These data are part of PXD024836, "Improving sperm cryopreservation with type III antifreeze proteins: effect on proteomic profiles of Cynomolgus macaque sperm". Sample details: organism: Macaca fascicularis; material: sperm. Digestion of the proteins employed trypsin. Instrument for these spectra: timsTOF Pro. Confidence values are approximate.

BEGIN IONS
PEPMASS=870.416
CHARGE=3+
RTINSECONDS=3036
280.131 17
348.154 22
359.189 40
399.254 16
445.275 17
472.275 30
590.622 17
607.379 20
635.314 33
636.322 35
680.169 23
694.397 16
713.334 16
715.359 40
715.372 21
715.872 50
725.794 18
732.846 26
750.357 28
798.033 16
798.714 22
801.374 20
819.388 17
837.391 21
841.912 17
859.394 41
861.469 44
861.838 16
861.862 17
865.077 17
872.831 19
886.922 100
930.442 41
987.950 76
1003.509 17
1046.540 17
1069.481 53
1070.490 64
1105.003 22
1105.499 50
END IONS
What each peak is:
m/z 635.31: y5+
m/z 859.39: y7+ +SH
m/z 886.92: y15++
m/z 930.44: y16++ +S
m/z 987.95: y17++ +D
m/z 1069.48: y18++ +Y
m/z 1105.00: y19++ +A
m/z 472.28: b5+
m/z 750.36: b7+ +YD
m/z 837.39: b8+ +S
m/z 819.39: b8-H2O+
m/z 359.19: internal-SSLA
m/z 1105.50: y19++ 13C
Rank 1: LSSLAYDSPPDYLQTVSHPEAYR (fairly high)
Calculated monoisotopic mass: 2608.2445 Da
Explained intensity: 46%
Bond coverage: 7 of 22
Observed mass: 2608.226 Da